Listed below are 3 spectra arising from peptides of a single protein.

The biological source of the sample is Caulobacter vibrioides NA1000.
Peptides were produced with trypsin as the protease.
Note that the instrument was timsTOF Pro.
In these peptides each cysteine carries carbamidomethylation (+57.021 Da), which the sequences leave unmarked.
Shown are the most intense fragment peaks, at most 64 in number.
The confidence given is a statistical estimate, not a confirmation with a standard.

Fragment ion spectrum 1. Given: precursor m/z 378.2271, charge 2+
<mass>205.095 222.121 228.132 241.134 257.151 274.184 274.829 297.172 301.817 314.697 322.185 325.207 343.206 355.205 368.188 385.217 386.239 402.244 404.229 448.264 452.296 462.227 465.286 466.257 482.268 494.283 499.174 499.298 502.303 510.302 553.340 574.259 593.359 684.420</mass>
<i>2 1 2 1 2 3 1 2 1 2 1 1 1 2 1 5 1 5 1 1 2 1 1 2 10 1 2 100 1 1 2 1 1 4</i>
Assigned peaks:
274.184 y2 +VR
402.244 y3 +Q
499.298 y4 +P
684.420 y6 +GK
482.268 b5
385.217 y3-17
228.132 int. QV
Call: AGKPQVR
Probability: 90%

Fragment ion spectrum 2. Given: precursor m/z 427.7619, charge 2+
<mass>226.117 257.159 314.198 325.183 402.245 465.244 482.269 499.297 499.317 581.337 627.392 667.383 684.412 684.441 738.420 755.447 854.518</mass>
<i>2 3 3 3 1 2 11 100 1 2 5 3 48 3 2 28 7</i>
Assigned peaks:
402.245 y3 +QVR
499.297 y4 +P
627.392 y5 +K
314.198 y5^2
684.412 y6 +G
755.447 y7 +A
581.337 b6
257.159 y2-17
482.269 y4-17
667.383 y6-17
738.420 y7-17
854.518 precursor
226.117 int. PQ
325.183 int. PQV
Call: VAGKPQVR
Probability: 99%

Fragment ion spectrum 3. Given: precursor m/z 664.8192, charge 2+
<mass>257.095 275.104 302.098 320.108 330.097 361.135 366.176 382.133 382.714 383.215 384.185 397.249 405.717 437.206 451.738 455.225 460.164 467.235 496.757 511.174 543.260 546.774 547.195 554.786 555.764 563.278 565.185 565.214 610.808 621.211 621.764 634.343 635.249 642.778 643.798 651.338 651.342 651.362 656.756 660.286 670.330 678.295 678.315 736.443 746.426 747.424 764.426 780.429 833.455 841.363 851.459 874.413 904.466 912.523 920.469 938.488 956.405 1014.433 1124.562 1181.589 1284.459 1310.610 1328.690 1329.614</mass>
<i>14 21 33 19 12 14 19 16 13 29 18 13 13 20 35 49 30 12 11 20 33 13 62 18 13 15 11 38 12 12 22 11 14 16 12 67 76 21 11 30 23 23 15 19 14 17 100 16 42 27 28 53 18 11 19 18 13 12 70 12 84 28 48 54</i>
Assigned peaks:
320.108 y3 +DGE
565.214 y6 +SSA
678.295 y7 +L
874.413 y9 +PV
455.225 b5
651.342 b7 +PV
764.426 b8 +L
851.459 b9 +S
938.488 b10 +S
1124.562 b12 +AD
1181.589 b13 +G
302.098 y3-18
460.164 y5-18
547.195 y6-18
660.286 y7-18
437.206 b5-18
746.426 b8-18
833.455 b9-18
920.469 b10-18
361.135 int. SSAD
384.185 int. PQGT
Call: APQGTPVLSSADGE
Probability: 99%

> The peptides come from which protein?
Cell division protein DipM (dipM, A0A0H3C9Q9).

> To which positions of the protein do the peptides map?
VAGKPQVR (116-123), AGKPQVR (117-123), APQGTPVLSSADGE (510-523).

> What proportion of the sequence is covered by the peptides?
Covered residues: 22/609 (4%).